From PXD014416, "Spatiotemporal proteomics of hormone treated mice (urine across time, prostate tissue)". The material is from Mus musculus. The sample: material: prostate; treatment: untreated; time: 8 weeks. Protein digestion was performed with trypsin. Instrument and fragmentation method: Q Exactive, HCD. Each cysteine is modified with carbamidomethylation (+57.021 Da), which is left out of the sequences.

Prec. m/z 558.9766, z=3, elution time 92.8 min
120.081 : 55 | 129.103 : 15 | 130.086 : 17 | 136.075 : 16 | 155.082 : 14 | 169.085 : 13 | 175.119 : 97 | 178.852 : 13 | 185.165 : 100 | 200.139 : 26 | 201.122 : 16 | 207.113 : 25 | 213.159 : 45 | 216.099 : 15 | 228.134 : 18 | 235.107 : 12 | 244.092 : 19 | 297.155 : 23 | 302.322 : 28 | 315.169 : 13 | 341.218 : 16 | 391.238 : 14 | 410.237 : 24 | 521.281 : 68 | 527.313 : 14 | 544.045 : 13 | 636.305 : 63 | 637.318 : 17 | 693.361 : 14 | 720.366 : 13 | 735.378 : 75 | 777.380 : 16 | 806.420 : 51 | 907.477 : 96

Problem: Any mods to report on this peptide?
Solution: Negative.

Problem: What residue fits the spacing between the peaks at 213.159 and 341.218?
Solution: Between the peaks lies a gap of 128.059, matching glutamine (Q), for which the residue mass is 128.059.

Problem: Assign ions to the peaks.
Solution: y1 175.119, y4 521.281, y5 636.305, y6 735.378, y7 806.420, y8 907.477, b2 213.159, b3 341.218, b5 527.313, b4-H2O 410.237, a2 185.165, int(VQ-CO) 200.139, int(QS) 216.099, int(VQ) 228.134, int(DQ) 244.092, imm F 120.081

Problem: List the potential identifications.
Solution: {"IVQSVIQTAVDQFAR": "99%"}

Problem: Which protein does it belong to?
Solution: A-kinase anchor protein 12 (Akap12, Q9WTQ5), residues 1509 to 1523.

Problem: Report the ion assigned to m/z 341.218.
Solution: Assignment for m/z 341.218: b3, i.e. the first 3 residues (IVQ), charge 1+.